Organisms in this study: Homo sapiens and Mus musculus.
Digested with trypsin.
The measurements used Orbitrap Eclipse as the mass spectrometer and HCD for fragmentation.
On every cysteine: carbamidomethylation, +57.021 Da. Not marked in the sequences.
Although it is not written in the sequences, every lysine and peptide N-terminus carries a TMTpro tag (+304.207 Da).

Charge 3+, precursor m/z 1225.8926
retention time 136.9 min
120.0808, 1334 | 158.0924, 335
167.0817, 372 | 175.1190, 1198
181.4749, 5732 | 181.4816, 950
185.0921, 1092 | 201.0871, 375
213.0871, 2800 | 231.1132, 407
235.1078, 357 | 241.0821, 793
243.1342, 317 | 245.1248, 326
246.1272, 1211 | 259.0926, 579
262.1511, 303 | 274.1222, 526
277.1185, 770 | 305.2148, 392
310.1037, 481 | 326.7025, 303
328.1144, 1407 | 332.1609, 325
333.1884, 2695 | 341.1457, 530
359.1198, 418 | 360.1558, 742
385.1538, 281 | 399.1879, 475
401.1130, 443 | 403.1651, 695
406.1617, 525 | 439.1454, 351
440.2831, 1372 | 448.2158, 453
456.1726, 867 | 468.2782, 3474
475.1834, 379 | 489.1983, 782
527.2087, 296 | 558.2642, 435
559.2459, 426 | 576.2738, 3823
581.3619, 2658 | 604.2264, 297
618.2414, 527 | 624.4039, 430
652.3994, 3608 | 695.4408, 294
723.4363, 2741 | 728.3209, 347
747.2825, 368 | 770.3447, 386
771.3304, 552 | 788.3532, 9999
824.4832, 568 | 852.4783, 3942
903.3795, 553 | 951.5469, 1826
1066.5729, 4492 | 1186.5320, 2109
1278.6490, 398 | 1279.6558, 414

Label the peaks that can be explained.
| m/z | ion |
|---|---|
| 175.12 | y1 +R |
| 262.15 | y2 +S |
| 333.19 | y3 +A |
| 448.22 | y4 +D |
| 576.27 | y5 +Q |
| 788.35 | y7 +PD |
| 903.38 | y8 +D |
| 1186.53 | y11 +PSV |
| 468.28 | b1 +Y |
| 581.36 | b2 +L |
| 652.40 | b3 +A |
| 723.44 | b4 +A |
| 852.48 | b5 +E |
| 951.55 | b6 +V |
| 1066.57 | b7 +D |
| 1278.65 | b9 +PD |
| 158.09 | y1-NH3 |
| 245.12 | y2-NH3 |
| 558.26 | y5-H2O |
| 559.25 | y5-NH3 |
| 770.34 | y7-H2O |
| 771.33 | y7-NH3 |
| 440.28 | a1 |
| 624.40 | a3 |
| 695.44 | a4 |
| 824.48 | a5 |
| 167.08 | internal PS-H2O |
| 185.09 | internal PS |
| 201.09 | internal AE |
| 213.09 | internal DP |
| 241.08 | internal EE-H2O |
| 243.13 | internal LE |
| 246.13 | internal CL-CO |
| 259.09 | internal EE |
| 274.12 | internal CL |
| 277.12 | internal FE |
| 328.11 | internal DPD |
| 341.15 | internal PDQ |
| 359.12 | internal DQD |
| 360.16 | internal PDF |
| 385.15 | internal ECL-H2O |
| 399.19 | internal PSVD |
| 403.17 | internal ECL |
| 406.16 | internal FEE |
| 456.17 | internal DPDQ |
| 475.18 | internal DPDF |
| 489.20 | internal PDFE |
| 527.21 | internal PDQDA |
| 618.24 | internal PDFEE |
| 747.28 | internal PDFEEE |
| 120.08 | immonium F |
| 305.21 | intact tag |
| 1279.66 | b9 iso1 |

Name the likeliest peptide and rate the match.
YLAAEVDPDFEEECLEFQPSVDPDQDASR (0.99)

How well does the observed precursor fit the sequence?
+0.8 ppm, based on a calculated m/z of 1225.8916.

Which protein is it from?
Inositol 1,4,5-trisphosphate-gated calcium channel ITPR1 (ITPR1, Q14643, Homo sapiens), residues 313 to 341; number of other genes with the same peptide: 1.

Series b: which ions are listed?
b1, b2, b3, b4, b5, b6, b7 and b9.